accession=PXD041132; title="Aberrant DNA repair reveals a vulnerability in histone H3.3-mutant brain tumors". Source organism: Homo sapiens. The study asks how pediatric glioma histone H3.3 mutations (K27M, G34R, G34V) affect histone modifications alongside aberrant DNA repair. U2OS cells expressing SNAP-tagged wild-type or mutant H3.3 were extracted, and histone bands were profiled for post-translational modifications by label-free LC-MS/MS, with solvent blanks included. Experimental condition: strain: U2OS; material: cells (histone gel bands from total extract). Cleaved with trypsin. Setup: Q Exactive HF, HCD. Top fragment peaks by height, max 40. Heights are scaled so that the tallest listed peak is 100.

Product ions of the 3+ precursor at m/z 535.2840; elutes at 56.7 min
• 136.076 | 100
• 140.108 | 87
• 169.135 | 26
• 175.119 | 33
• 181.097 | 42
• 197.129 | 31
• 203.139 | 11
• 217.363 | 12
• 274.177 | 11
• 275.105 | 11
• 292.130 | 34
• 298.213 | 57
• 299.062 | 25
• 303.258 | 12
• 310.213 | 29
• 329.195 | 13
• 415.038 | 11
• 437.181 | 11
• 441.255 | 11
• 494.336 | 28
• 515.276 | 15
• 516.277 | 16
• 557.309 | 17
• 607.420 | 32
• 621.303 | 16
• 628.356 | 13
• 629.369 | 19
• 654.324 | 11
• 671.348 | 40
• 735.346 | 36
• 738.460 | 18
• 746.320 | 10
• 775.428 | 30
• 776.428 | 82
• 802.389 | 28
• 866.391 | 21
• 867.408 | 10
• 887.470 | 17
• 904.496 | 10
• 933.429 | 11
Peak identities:
- b2, 298.213
- y5-CH4SO, 671.348
- y5, 735.346
- y1, 175.119
- b5, 607.420
- int PVL, 310.213
- b4, 494.336
- y6-CH4SO, 802.389
- y6, 866.391
- b6, 738.460
- y4-CH4SO, 557.309
- y4, 621.303
- y3, 437.181
- y7-CH4SO, 933.429
- int PVLM, 441.255
Assignment: IK[+56.0262]PVLMMNK[+56.0262]M[+15.9949]DR
Reliability: strong
Alternatives: none
Molecular formula: C69H122N18O19S3
Mass error: +0.4 ppm
Explained intensity: 37%
Organism: Homo sapiens
Stretches of unproven order: I1-K2, P3-V4, M10-D11